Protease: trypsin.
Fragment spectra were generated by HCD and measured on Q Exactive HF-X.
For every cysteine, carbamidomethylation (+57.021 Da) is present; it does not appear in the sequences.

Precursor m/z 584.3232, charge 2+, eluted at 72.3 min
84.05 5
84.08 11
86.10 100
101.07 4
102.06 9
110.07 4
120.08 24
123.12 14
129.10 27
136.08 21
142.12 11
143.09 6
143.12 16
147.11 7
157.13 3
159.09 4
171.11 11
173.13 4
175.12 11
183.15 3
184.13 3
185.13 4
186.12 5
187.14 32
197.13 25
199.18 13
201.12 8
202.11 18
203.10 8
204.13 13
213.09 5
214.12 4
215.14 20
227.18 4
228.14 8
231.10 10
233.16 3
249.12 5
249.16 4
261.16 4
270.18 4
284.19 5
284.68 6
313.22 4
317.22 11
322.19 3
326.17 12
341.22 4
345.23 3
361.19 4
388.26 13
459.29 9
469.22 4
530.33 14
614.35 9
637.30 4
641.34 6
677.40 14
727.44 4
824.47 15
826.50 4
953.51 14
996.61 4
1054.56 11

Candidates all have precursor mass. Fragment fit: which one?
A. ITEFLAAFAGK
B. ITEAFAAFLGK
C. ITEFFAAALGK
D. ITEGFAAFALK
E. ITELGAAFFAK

C, ITEFFAAALGK.

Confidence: firm, 99%
Annotation: 84.05 = Imm-E-H2O; 84.08 = Imm-K-NH3; 86.10 = Imm-L/I; 102.06 = Imm-E; 120.08 = Imm-F; 129.10 = y1-H2O; 143.12 = int. LG-CO; 147.11 = y1; 157.13 = int. AL-CO; 171.11 = int. LG; 185.13 = int. AL; 186.12 = y2-H2O; 187.14 = a2; 197.13 = b2-H2O; 204.13 = y2; 214.12 = int. AAA; 215.14 = b2; 317.22 = y3; 326.17 = b3-H2O; 361.19 = int. FAAA; 388.26 = y4; 459.29 = y5; 530.33 = y6; 677.40 = y7; 824.47 = y8; 953.51 = y9; 1054.56 = y10